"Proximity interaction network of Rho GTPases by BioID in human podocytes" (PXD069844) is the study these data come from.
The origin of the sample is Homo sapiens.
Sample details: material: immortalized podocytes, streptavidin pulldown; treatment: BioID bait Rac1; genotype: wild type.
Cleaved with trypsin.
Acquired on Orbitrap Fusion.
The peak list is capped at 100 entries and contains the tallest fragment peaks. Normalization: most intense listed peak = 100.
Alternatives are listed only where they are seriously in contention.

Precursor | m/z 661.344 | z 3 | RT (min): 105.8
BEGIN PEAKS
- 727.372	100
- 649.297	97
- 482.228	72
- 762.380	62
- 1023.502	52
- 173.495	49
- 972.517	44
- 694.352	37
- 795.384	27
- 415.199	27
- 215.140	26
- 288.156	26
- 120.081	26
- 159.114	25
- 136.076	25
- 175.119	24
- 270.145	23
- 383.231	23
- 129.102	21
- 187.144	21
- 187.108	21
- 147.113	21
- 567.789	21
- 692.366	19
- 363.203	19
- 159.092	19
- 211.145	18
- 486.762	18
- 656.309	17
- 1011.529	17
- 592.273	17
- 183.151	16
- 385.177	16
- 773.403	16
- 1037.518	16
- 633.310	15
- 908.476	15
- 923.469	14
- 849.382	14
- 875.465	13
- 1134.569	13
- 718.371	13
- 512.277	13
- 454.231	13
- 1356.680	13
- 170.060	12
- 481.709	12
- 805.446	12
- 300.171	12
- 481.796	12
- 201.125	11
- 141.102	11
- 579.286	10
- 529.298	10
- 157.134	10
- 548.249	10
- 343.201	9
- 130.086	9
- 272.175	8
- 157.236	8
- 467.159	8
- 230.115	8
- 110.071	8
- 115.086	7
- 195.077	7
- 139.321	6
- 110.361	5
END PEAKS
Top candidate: SVTIQPPTGEPLLGNDSTR, 99%
PTMs: none; Bond coverage: 11 of 18; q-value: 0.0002; From protein: Vang-like protein 1 (VANGL1, Q8TAA9); Species: Homo sapiens; Order not fixed by the main ion series: S1-V2, I4-Q5, P7-E10, N15-D16, S17-T18
Peaks accounted for: 159.114 (a2), 175.119 (y1), 187.108 (b2), 270.145 (b3-H2O), 288.156 (b3), 343.201 (TIQ internal), 363.203 (y3), 383.231 (b4-H2O), 385.177 (PTGE internal), 482.228 (PPTGE internal), 486.762 (y9^2), 512.277 (b5-NH3), 529.298 (b5), 592.273 (y5), 649.297 (y6), 718.371 (y14-H2O^2), 727.372 (y14^2), 762.380 (y7), 875.465 (y8), 972.517 (y9), 1356.680 (y13)